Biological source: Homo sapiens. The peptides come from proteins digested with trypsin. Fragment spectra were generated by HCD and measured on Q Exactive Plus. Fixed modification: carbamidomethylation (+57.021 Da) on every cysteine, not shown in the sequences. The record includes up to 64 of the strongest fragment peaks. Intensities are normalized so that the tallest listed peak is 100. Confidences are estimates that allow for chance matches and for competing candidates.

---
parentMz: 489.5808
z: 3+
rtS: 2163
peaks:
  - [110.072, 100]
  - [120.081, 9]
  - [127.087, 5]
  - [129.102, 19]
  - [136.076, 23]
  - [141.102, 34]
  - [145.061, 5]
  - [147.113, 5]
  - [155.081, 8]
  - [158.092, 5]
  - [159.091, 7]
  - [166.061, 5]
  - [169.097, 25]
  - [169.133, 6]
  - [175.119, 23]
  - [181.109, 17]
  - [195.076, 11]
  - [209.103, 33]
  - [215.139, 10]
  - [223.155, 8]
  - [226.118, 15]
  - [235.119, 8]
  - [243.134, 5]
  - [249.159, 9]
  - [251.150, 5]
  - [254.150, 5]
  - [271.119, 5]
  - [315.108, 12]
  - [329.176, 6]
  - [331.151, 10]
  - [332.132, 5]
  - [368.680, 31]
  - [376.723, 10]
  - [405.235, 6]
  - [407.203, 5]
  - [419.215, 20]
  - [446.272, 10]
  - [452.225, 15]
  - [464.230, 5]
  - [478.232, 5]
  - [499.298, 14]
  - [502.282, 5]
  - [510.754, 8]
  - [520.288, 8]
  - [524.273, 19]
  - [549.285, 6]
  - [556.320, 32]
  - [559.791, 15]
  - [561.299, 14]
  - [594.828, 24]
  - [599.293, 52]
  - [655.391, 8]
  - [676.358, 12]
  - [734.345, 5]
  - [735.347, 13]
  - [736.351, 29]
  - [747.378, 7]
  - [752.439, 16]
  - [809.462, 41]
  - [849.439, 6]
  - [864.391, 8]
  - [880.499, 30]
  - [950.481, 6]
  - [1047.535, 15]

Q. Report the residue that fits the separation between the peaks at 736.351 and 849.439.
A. The spacing of 113.088 matches leucine or isoleucine (L/I), whose residue mass is 113.084.

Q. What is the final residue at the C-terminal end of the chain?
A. Residue: arginine (R).

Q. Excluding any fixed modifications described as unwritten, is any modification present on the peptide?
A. Nope.

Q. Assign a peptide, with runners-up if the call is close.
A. NPHAPTIHFNYR, probability 0.99

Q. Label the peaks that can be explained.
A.
110.072	imm H
120.081	imm F
136.076	imm Y
158.092	y1-NH3
175.119	y1
195.076	b2-NH3
331.151	b3-H2O
332.132	b3-NH3
368.680	y5 2+
407.203	int HAPT
419.215	y10 3+
452.225	y3
524.273	y8 2+
559.791	y9 2+
599.293	y4
736.351	y5
849.439	y6
950.481	y7
1047.535	y8